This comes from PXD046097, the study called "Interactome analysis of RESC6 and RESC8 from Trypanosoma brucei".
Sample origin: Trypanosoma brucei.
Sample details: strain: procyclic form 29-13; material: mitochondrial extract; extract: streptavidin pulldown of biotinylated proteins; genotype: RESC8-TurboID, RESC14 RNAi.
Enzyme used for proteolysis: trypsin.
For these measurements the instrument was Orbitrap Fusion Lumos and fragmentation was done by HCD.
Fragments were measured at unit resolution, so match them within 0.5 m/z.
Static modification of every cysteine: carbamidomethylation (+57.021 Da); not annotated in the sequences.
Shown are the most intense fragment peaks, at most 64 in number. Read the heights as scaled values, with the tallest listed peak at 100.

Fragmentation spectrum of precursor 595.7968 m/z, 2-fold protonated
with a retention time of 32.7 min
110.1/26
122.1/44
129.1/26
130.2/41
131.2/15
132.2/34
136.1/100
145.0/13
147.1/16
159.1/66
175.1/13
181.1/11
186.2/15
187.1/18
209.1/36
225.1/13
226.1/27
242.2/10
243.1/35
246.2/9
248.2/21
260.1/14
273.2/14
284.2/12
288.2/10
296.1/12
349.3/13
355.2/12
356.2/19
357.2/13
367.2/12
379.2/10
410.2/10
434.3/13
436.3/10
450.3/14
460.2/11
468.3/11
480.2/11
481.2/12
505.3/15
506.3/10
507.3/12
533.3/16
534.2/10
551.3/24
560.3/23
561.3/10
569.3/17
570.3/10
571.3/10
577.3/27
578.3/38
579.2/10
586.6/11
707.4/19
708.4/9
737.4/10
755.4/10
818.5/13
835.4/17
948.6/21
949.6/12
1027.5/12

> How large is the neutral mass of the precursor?
By the relation M = (m/z − 1.00728) × 2, M is 1189.579 Da.

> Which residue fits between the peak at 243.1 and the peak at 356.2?
Gap 113.1: leucine or isoleucine (L/I), residue mass 113.1.

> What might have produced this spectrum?
NQLQSDAWTK 99%

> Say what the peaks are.
147.1 y1; 248.2 y2; 434.3 y3; 505.3 y4; 707.4 y6; 835.4 y7; 948.6 y8; 243.1 b2; 356.2 b3; 571.3 b5; 129.1 y1-H2O; 225.1 b2-H2O; 226.1 b2-NH3; 1027.5 b9-NH3; 159.1 Imm-W; 708.4 y6 iso1; 949.6 y8 iso1

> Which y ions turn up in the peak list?
y1, y2, y3, y4, y6, y7 and y8.

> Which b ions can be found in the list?
b2, b3 and b5.

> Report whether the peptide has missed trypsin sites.
The peptide contains none.

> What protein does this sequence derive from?
DUF7759 domain-containing protein (Tb04.3M17.610, Q584J4), residues 952 to 961.